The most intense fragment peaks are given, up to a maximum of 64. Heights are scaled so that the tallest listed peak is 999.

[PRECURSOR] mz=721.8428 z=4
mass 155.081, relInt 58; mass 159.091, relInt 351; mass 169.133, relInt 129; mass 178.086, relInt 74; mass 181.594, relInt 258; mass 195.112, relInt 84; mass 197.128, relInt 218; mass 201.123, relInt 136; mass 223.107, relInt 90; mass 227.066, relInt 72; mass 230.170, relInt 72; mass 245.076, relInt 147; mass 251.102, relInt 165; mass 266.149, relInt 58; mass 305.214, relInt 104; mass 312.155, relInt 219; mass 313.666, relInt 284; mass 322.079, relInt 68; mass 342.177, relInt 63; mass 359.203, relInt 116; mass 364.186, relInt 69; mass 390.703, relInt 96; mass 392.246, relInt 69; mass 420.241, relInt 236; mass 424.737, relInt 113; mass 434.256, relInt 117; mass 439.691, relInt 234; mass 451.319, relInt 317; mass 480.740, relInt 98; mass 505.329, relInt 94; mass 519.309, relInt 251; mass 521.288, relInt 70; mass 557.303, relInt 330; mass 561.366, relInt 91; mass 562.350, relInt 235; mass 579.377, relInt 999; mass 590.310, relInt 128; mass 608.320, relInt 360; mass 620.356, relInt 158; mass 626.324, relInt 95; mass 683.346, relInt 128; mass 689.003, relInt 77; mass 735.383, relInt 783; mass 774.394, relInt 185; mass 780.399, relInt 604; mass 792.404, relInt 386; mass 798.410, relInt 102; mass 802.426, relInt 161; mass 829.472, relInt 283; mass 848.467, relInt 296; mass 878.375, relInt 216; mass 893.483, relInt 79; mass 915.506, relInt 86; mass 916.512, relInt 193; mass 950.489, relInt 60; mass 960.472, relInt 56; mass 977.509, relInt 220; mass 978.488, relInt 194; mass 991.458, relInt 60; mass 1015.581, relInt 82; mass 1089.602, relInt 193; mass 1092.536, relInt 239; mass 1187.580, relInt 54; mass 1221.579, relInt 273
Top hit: [TMTpro]-ESSPSWSTDSSLEPVLPGS[Phospho]PTPSR (very strong, 99%)
Formula: C115[13C]7H192N29[15N]2O47P
Monoisotopic mass: 2883.3500 Da
Precursor error: -2.7 ppm
Bonds covered: 10 of 23
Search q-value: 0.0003
Measured neutral mass: 2883.342 Da
Residues whose order the peaks leave open: P4-S5, S7-E13, P14-V15, P17-S19, P20-T21, P22-R24
Ion assignments:
159.091 W immonium
305.214 cleaved tag
313.666 y6-H3PO4++
322.079 int(PGS[Phospho])
342.177 y3-NH3
359.203 y3
390.703 y8-H3PO4++
434.256 b1
439.691 y8++
521.288 b2
557.303 y5
590.310 b3-H2O
608.320 b3
626.324 y6-H3PO4
683.346 y7-H3PO4
774.394 b5-H2O
780.399 y8-H3PO4
792.404 b5
878.375 y8
893.483 y9-H3PO4
950.489 a6
960.472 b6-H2O
978.488 b6
991.458 y9
1089.602 y11-H3PO4
1187.580 y11

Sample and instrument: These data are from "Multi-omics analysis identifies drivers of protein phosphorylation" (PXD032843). The sample is from Mus musculus. Experimental condition: strain: Collaborative Cross strains (mixed in multiplex); material: heart; treatment: fasted 6 hours; extract: Fe-NTA phosphopeptide enrichment; multiplexed samples: male and female mice of 58 Collaborative Cross strains plus pooled reference. The protease here was trypsin. MS/MS fragmentation: HCD.